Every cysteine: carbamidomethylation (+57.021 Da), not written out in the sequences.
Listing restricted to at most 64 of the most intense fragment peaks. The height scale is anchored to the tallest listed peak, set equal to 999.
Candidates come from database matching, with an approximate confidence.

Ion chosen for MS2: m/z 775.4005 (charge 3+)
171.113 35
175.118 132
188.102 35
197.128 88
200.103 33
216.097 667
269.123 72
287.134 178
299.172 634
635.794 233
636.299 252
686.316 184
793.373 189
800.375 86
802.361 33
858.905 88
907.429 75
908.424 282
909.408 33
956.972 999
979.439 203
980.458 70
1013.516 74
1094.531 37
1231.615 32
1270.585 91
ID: VAQLPVLADADHGYGNALNVMR
Chance of being right: 65%
Also possible: VAQLPVIADADHGYGNALNVMR (prob. 20%)
Leucine and isoleucine cannot be told apart here.
Interpreted peaks (top candidate): b2 = 171.113, y1 = 175.118, internal PV = 197.128, internal AQ = 200.103, b3 = 299.172, y15-H2O^2 = 793.373, y15^2 = 802.361, y16^2 = 858.905, y18^2 = 956.972, y19^2 = 1013.516, y10 = 1094.531, y11 = 1231.615

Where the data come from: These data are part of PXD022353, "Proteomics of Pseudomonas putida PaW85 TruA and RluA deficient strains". The sample material stems from Pseudomonas putida KT2440. Experimental condition: strain: PaW85 (KT2440 isogenic); material: whole cells; genotype: wild type; medium: M9 glucose + casamino acids; time: mid-log phase. Digestion was done with trypsin. Recorded on LTQ Orbitrap XL.